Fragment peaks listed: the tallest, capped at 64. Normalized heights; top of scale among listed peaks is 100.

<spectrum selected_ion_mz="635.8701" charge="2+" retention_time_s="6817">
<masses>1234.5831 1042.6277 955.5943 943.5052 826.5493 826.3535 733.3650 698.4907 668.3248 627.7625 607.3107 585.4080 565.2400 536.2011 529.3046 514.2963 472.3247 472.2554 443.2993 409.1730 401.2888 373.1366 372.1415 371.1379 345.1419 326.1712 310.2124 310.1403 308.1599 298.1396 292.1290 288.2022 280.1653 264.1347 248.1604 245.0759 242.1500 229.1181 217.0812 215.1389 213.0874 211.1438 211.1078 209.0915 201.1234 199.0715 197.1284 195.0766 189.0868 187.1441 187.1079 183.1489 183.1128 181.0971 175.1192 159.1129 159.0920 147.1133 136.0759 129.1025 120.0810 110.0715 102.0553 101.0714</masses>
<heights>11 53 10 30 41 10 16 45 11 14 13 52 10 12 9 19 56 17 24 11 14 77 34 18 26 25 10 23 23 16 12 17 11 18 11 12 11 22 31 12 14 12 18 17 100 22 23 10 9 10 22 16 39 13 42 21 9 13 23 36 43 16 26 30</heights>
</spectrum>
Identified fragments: 201.12 = a2, 472.32 = y4, 1042.63 = y9, 585.41 = y5, 698.49 = y6, 175.12 = y1, 826.55 = y7, 101.07 = immonium Q, 102.06 = a1, 345.14 = int(SEQ), 229.12 = b2, 211.11 = b2-H2O, 288.20 = y2, 298.14 = b3-H2O, 401.29 = y3, 668.32 = b6-H2O, 955.59 = y8
Candidate sequences:
1. EVSEQLIALLR | confident
Mods: none; Chemical formula: C56H99N15O18; Mass error: -2.8 ppm; Explained intensity: 39%; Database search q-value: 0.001; Cleavage: one end was not made by the enzyme

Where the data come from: The origin of the sample is Nematostella vectensis. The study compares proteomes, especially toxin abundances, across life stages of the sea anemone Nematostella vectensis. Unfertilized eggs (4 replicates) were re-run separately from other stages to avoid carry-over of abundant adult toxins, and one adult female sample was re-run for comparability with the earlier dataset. The proteins had been digested by trypsin. Fragmentation was carried out by HCD, with Q Exactive as the instrument.